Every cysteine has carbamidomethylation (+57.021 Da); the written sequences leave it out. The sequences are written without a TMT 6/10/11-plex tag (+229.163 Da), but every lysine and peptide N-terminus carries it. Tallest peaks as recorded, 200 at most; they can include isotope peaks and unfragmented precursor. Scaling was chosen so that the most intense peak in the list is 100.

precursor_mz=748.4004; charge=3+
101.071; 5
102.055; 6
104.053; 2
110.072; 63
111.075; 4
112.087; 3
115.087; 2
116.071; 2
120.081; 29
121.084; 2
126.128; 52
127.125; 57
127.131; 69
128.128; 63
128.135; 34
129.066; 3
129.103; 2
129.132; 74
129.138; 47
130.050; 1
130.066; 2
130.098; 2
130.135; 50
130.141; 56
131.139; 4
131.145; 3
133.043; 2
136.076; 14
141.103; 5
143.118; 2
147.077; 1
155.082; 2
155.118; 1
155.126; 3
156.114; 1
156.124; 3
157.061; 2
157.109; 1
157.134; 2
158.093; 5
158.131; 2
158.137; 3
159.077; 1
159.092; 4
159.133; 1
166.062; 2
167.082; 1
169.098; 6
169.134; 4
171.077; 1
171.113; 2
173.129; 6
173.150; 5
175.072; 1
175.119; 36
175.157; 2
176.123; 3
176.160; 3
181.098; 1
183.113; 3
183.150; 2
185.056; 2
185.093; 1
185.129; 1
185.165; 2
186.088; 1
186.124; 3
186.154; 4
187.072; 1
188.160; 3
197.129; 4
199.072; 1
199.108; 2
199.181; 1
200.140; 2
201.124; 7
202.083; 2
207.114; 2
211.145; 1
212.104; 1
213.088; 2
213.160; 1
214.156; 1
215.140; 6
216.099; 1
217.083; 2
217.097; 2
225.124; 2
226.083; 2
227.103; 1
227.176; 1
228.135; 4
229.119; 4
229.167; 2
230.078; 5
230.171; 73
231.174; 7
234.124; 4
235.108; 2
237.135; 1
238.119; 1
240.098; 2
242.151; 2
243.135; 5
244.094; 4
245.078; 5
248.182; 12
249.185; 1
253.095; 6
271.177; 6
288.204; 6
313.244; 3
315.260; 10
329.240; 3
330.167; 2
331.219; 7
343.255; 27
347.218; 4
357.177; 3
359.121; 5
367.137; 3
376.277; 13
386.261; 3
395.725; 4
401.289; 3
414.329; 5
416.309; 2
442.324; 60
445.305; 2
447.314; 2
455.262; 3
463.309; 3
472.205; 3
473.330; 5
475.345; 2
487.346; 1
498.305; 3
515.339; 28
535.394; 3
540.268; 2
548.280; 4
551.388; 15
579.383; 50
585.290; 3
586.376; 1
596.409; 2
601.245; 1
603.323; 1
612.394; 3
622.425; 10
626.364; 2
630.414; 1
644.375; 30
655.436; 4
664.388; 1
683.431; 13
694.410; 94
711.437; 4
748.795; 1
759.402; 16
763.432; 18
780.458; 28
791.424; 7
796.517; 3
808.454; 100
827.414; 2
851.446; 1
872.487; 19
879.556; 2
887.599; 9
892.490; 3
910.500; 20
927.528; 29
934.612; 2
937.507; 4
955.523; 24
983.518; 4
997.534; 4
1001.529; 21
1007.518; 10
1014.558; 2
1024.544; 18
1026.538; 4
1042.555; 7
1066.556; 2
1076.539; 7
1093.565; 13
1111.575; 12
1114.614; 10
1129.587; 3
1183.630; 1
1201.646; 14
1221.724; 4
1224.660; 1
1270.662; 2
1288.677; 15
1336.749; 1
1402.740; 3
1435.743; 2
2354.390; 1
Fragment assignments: [(102.055, "imm. E"), (110.072, "imm. H"), (111.075, "imm. H iso1"), (112.087, "imm. R-17"), (120.081, "imm. F"), (121.084, "imm. F iso1"), (126.128, "reporter"), (127.125, "reporter"), (127.131, "reporter"), (128.128, "reporter"), (128.135, "reporter"), (129.132, "reporter"), (129.138, "reporter"), (130.135, "reporter"), (130.141, "reporter"), (131.139, "reporter"), (131.145, "reporter"), (147.077, "int. SS-28"), (157.061, "int. SS-18"), (157.109, "y1-18"), (158.093, "y1-17"), (173.129, "int. SL-28"), (175.072, "int. SS"), (175.119, "y1"), (176.123, "y1 iso1"), (183.113, "int. SL-18"), (199.181, "int. LL-28"), (200.140, "int. NL-28"), (201.124, "int. SL"), (202.083, "int. DN-28"), (207.114, "int. FS-28"), (215.140, "int. LE-28"), (216.099, "int. EN-28"), (217.083, "int. DE-28"), (217.097, "int. FS-18"), (225.124, "int. LE-18"), (226.083, "int. EN-18"), (227.176, "int. LL"), (228.135, "int. NL"), (229.119, "int. LD"), (230.078, "int. DN"), (230.171, "tag ion"), (231.174, "tag ion iso1"), (235.108, "int. FS"), (237.135, "int. VH"), (243.135, "int. LE"), (244.094, "int. EN"), (245.078, "int. DE"), (253.095, "int. HD"), (271.177, "y2-17"), (288.204, "y2"), (315.260, "a1"), (330.167, "int. SLE"), (343.255, "b1"), (357.177, "int. ENL"), (359.121, "int. DEN"), (367.137, "int. HDN"), (395.725, "b5-18^2+"), (401.289, "y3"), (414.329, "a2"), (442.324, "b2"), (472.205, "int. LDEN"), (498.305, "y4-17"), (551.388, "a3"), (579.383, "b3"), (626.364, "y5-18"), (644.375, "y5"), (694.410, "b4"), (759.402, "y6"), (780.458, "a5"), (791.424, "b5-17"), (808.454, "b5"), (872.487, "y7"), (927.528, "a6"), (937.507, "b6-18"), (955.523, "b6"), (983.518, "y8-18"), (1001.529, "y8"), (1014.558, "a7"), (1024.544, "b7-18"), (1026.538, "b16-17^2+"), (1042.555, "b7"), (1111.575, "b8-18"), (1114.614, "y9"), (1129.587, "b8"), (1183.630, "y10-18"), (1201.646, "y10"), (1224.660, "b9-18"), (1270.662, "y11-18"), (1288.677, "y11"), (1435.743, "y12")]
Sequences that fit: {"IVHDNFSSLELDENLLR": 0.99}
Modifications: only the fixed ones; Formula: C96[13C]4H160N25[15N]O32; Theoretical neutral mass: 2242.1797 Da; Bond coverage: 15 of 16; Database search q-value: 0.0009; Source protein: INO80 complex subunit D (INO80D, Q53TQ3); Location: 721-737

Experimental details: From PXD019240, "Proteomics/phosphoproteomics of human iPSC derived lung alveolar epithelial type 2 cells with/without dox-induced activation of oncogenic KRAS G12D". The material is from Homo sapiens. Conditions of this sample: strain: iPSC line with NKX2-1 GFP and SFTPC tdTomato reporters; material: iPSC-derived alveolar epithelial type 2 cells; genotype: doxycycline-inducible KRAS G12D in AAVS1; extract: whole proteome; tmt mix: doxycycline vs vehicle. Digestion of the proteins employed trypsin. Source instrument: Q Exactive HF-X. The peak lists were processed by MaxQuant, which moves fragments of known charge to their 1+ m/z.